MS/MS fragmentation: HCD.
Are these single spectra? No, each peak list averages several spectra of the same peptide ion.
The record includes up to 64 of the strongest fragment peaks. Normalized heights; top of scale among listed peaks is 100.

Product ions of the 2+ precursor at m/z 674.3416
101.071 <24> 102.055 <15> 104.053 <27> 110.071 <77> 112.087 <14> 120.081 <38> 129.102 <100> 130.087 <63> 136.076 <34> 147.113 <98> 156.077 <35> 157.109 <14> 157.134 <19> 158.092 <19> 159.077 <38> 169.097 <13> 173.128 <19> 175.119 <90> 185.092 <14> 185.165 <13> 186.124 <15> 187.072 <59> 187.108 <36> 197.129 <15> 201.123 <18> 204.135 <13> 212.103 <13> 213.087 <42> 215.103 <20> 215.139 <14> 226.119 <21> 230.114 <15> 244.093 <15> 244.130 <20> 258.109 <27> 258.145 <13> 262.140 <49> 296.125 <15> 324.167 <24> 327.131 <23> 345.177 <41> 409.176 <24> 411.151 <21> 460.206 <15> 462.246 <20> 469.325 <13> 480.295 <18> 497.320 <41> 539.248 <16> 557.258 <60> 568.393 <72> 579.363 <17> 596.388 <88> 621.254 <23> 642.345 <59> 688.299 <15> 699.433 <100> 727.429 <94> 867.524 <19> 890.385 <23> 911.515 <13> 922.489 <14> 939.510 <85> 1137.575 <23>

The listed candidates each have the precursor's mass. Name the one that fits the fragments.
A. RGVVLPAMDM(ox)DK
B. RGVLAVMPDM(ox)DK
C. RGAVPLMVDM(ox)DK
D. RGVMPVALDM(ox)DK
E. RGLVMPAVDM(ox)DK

It is B, RGVLAVMPDM(ox)DK.

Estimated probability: 99%
Annotated peaks:
  104.053 M immonium
  112.087 R-17 immonium
  129.102 y1-18
  130.087 y1-17
  147.113 y1
  244.130 y2-18
  262.140 y2
  345.177 y3-64
  409.176 y3
  460.206 y4-64
  469.325 a5
  480.295 b5-17
  497.320 b5
  557.258 y5-64
  568.393 a6
  579.363 b6-17
  596.388 b6
  621.254 y5
  642.345 p-64^2+
  688.299 y6-64
  699.433 a7
  727.429 b7
  911.515 a9
  922.489 b9-17
  939.510 b9
  1137.575 b11-64